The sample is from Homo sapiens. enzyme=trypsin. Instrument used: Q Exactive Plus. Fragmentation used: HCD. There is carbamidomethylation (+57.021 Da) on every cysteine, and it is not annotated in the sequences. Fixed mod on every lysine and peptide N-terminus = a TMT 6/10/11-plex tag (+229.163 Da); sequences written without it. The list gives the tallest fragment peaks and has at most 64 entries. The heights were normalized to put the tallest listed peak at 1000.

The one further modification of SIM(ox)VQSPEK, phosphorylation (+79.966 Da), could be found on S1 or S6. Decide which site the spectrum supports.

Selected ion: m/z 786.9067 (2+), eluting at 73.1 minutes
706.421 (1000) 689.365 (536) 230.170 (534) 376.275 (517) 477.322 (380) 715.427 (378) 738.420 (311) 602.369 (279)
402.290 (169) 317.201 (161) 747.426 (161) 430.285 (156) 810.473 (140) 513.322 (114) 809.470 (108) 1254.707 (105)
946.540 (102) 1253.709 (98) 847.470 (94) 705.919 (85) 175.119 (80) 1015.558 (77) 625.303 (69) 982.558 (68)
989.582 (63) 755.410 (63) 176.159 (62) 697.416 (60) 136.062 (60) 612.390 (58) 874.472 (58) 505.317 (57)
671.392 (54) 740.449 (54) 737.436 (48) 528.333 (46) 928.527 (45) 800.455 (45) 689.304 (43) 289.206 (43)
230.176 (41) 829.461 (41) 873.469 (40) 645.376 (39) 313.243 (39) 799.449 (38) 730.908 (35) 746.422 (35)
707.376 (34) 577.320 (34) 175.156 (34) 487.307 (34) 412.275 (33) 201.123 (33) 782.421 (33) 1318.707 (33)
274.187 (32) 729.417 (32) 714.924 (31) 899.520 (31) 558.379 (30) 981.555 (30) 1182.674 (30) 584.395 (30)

It is on S6, making the peptide SIM(ox)VQS(ph)PEK. The signal assigned to b1 at 317.201, b2 at 430.285 and b3 at 577.320 is compatible with S6 and not with S1.

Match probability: 99%
Labelled peaks:
- 230.170: cleaved tag
- 289.206: a1
- 317.201: b1
- 376.275: y1
- 402.290: a2
- 412.275: b2-H2O
- 430.285: b2
- 487.307: y2-H2O
- 505.317: y2
- 513.322: b3-CH4SO
- 577.320: b3
- 602.369: y3
- 612.390: b4-CH4SO
- 671.392: y4-H3PO4
- 740.449: b5-CH4SO
- 799.449: y5-H3PO4
- 873.469: b6-H3PO4